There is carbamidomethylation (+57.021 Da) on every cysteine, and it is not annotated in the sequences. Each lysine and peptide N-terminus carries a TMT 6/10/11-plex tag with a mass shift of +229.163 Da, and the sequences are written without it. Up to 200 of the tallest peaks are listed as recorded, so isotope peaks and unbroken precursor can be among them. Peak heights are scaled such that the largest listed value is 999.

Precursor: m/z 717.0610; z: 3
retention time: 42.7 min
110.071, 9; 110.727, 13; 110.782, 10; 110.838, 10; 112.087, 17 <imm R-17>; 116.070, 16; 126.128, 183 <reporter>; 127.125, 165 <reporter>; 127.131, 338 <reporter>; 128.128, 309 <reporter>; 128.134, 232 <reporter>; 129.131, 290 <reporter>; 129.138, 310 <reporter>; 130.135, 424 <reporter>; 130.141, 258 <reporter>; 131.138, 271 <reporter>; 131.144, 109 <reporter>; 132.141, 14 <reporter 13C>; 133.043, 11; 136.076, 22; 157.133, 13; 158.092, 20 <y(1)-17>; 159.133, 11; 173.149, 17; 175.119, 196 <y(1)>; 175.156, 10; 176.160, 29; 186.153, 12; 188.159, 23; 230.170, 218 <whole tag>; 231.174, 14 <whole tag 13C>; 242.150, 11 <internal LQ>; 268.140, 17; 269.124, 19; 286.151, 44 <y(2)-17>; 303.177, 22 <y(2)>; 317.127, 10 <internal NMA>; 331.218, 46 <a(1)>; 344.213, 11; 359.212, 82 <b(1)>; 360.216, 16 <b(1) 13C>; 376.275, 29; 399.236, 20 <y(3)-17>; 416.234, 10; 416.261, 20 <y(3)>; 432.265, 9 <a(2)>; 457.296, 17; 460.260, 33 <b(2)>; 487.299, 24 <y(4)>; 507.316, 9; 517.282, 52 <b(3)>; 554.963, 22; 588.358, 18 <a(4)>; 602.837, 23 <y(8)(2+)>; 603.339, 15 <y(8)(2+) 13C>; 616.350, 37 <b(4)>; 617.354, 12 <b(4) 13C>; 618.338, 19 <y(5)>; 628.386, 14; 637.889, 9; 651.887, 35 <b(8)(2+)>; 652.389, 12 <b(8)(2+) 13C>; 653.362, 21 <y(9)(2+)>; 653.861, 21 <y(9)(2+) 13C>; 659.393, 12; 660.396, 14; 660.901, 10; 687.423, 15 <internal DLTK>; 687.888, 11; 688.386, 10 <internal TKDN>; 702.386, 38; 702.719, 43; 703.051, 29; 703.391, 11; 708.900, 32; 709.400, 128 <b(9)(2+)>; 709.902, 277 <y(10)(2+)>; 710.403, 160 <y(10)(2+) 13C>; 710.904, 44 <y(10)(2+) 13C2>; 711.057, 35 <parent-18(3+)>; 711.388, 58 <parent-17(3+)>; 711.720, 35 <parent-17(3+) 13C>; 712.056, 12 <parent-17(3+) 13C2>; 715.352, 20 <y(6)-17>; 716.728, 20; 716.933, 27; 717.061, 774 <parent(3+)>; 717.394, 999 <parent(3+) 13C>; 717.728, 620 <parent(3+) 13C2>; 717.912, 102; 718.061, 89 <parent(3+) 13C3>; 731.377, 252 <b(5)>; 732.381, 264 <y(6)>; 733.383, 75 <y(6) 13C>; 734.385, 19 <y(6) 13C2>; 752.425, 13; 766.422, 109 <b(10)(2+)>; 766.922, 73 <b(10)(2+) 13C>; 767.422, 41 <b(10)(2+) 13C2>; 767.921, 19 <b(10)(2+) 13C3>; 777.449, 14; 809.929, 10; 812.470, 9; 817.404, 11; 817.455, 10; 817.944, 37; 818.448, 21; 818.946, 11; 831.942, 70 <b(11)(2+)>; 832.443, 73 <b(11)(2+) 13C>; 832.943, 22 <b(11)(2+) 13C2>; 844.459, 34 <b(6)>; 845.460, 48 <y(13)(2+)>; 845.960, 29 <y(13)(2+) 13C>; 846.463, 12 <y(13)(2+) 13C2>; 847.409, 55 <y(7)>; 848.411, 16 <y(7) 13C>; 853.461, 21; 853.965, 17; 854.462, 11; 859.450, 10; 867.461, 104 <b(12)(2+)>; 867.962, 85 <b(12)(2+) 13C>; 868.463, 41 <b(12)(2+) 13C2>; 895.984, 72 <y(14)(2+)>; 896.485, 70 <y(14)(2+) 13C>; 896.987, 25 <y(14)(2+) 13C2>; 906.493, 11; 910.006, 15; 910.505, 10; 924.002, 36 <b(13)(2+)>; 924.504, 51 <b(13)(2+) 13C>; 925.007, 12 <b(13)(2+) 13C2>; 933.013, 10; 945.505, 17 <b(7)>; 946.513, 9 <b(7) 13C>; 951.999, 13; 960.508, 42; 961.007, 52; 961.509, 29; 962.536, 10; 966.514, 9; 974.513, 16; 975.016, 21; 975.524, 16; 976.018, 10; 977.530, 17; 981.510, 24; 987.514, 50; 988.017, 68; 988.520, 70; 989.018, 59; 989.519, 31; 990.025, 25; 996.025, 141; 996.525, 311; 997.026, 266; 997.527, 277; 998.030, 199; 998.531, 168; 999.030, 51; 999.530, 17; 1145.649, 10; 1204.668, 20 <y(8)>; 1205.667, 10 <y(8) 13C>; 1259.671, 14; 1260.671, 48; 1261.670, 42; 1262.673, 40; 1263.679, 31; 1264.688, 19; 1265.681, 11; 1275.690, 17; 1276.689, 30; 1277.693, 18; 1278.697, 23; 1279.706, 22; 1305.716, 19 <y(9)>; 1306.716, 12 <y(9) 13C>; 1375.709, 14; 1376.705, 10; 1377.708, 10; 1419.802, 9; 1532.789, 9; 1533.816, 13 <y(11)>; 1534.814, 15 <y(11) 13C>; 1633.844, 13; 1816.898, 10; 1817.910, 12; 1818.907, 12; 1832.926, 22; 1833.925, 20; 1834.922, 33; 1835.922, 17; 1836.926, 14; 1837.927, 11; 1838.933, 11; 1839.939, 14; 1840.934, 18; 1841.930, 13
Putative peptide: ETGVDLTKDNMALQR (confident)
Molecular formula: C85[13C]8H159N23[15N]2O30S; Mass error: -0.1 ppm; Backbone bonds with an ion: 14 of 14; Precursor neutral mass: 2148.161 Da

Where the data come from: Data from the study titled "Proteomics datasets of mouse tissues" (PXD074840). Source species: Mus musculus. Experimental condition: strain: C57BL/6N; sex: male and female mixed in TMT set. Digestion: trypsin. Acquired on Orbitrap Exploris 240 with HCD.